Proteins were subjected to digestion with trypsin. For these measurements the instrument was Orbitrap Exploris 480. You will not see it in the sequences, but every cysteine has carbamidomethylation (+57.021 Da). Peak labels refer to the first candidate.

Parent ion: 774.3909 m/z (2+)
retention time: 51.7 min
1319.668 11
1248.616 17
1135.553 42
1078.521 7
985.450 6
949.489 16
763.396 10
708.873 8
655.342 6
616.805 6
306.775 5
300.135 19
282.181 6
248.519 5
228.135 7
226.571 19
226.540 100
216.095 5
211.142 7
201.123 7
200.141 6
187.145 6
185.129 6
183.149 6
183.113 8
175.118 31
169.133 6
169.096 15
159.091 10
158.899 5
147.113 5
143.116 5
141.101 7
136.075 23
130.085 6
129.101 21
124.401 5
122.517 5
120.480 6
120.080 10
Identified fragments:
y11: 1135.553
y1: 175.118
b3: 300.135
y9: 949.489
y13: 1319.668
y7: 763.396
y14²⁺: 708.873
y10: 1078.521
int. PAL: 282.181
Ranked matches:
#1 MPALGESVTEGTVTR [0.99]
Molecular formula: C64H110N18O24S
Calculated monoisotopic mass: 1546.7661 Da
Precursor mass error: +0.7 ppm
Share of listed intensity explained: 30%
Bond coverage: 8 of 14
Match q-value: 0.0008
Measured neutral mass: 1546.767 Da
Order not fixed by the main ion series: S7-V8, T9-T14